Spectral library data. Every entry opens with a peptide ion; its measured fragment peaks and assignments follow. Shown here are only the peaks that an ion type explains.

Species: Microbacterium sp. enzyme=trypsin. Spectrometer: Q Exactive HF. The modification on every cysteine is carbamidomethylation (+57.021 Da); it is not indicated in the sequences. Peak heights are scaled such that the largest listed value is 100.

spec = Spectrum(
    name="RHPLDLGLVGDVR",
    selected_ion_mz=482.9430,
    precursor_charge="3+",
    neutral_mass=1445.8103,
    peakList=[
    (110.071, 6, "Imm-H"),
    (112.086, 1, "Imm-R-NH3"),
    (143.118, 8, "internal LG-CO"),
    (157.109, 2, "y1-H2O"),
    (158.092, 4, "y1-NH3"),
    (171.112, 3, "internal LG"),
    (175.119, 14, "y1"),
    (183.148, 4, "internal PL-CO"),
    (211.143, 1, "internal PL"),
    (257.159, 5, "y2-NH3"),
    (272.123, 4, "internal VGD"),
    (274.187, 100, "y2"),
    (277.142, 3, "b2-NH3"),
    (294.167, 25, "b2"),
    (310.167, 5, "b5(2+)"),
    (326.170, 8, "internal PLD"),
    (389.215, 3, "y3"),
    (395.218, 1, "b7(2+)"),
    (429.207, 1, "y4-NH3"),
    (446.235, 28, "y4"),
    (476.309, 1, "a4"),
    (504.306, 2, "b4"),
    (545.303, 29, "y5"),
    (602.304, 1, "b5-NH3"),
    (619.330, 30, "b5"),
    (658.379, 7, "y6"),
    (715.408, 22, "y7"),
    (732.410, 2, "b6"),
    (761.435, 2, "a7"),
    (789.435, 34, "b7"),
    (828.489, 4, "y8"),
    (874.523, 7, "a8"),
    (902.523, 12, "b8"),
    (943.516, 5, "y9")
]
)
Posterior probability: 0.99